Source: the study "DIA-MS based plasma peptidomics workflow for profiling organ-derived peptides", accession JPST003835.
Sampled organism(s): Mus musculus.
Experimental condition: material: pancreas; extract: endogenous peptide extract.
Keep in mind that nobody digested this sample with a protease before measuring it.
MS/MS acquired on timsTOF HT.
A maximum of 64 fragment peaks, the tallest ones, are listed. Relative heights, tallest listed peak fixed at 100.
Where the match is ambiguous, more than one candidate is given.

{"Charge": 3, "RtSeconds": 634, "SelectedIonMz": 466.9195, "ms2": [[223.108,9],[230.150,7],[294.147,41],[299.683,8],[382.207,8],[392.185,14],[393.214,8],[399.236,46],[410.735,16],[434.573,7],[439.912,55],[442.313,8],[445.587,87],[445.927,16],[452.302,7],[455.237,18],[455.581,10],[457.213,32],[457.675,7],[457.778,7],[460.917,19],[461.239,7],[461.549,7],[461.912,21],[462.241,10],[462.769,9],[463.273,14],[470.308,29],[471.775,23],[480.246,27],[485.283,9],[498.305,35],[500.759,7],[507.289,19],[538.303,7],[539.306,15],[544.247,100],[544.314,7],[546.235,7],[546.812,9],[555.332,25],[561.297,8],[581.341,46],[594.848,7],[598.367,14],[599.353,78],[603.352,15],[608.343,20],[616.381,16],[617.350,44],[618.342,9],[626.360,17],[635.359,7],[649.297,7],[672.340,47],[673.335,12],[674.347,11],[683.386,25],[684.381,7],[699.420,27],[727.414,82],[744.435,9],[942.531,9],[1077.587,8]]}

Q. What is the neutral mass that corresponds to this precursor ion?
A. In daltons, 1397.737, from (m/z − 1.00728) × 3.

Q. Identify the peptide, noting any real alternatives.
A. {"(ac)-SIRVTQKSYKM(ox)": "99%"}

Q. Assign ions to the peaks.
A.
- y2-64, 230.150
- y2, 294.147
- b3-17, 382.207
- y6-17^2, 392.185
- y3-64, 393.214
- b3, 399.236
- parent-64^3, 445.587
- y3, 457.213
- parent-18^3, 460.917
- parent-17^3, 461.239
- b8-18^2, 462.769
- a4, 470.308
- b8^2, 471.775
- y4-64, 480.246
- internal-RVTQ, 485.283
- b4, 498.305
- y8^2, 500.759
- y4, 544.247
- b5-18, 581.341
- b5, 599.353
- y10-64^2, 603.352
- b10-18^2, 608.343
- b10^2, 617.350
- y10-18^2, 626.360
- y10^2, 635.359
- y5, 672.340
- a6, 699.420
- b6, 727.414
- b8, 942.531